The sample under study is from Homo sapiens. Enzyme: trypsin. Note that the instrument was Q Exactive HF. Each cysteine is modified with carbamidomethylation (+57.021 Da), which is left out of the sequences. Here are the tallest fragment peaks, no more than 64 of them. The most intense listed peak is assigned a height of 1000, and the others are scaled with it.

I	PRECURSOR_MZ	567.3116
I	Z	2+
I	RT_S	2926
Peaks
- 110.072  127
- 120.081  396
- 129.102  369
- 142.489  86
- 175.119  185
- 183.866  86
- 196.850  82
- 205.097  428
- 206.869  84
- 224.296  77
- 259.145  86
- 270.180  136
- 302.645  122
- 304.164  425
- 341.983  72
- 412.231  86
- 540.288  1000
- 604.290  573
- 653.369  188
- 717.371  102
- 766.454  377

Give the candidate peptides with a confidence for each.
FGVLLPNAM[Oxidation]R
Match confidence: confident
Other possibilities: nothing close

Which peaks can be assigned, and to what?
120.081 Imm-F, 175.119 y1, 205.097 b2, 270.180 internal GVL, 302.645 y5 2+, 304.164 b3, 540.288 y5-CH4SO, 604.290 y5, 653.369 y6-CH4SO, 717.371 y6, 766.454 y7-CH4SO

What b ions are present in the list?
b2 and b3.

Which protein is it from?
Unconventional myosin-VIIb (MYO7B, Q6PIF6), residues 704 to 713.